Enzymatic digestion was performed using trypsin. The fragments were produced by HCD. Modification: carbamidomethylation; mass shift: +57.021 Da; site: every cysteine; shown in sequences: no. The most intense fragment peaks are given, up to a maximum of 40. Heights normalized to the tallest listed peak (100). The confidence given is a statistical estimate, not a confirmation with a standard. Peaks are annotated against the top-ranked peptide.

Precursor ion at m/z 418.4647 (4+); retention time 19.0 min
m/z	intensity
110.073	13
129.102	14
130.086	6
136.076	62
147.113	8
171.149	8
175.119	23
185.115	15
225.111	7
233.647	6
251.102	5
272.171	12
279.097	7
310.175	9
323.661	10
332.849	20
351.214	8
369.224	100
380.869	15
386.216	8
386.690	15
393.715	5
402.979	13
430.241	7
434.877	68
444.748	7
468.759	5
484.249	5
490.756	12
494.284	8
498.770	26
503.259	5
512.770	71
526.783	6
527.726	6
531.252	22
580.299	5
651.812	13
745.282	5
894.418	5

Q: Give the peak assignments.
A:
| m/z | ion |
|---|---|
| 175.12 | y1 +R |
| 272.17 | y2 +P |
| 369.22 | y3 +P |
| 185.12 | y3²⁺ |
| 484.25 | y4 +D |
| 380.87 | y9³⁺ |
| 531.25 | b5 |
| 393.72 | b7²⁺ +VR |
| 512.77 | b9²⁺ +TH |
| 651.81 | b11²⁺ +YD |
| 434.88 | b11³⁺ |
| 351.21 | y3-H2O |
| 503.26 | a5 |
| 251.10 | int(YD-CO) |
| 279.10 | int(YD) |
| 494.28 | int(VRTH) |
| 110.07 | imm(H) |
| 136.08 | imm(Y) |

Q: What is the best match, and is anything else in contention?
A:
#1 SSRAEVRTHYDPPR, high

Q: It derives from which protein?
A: Heterogeneous nuclear ribonucleoprotein H (HNRNPH1, P31943), residues 186 to 199 (not unique: other genes encoding it, 1).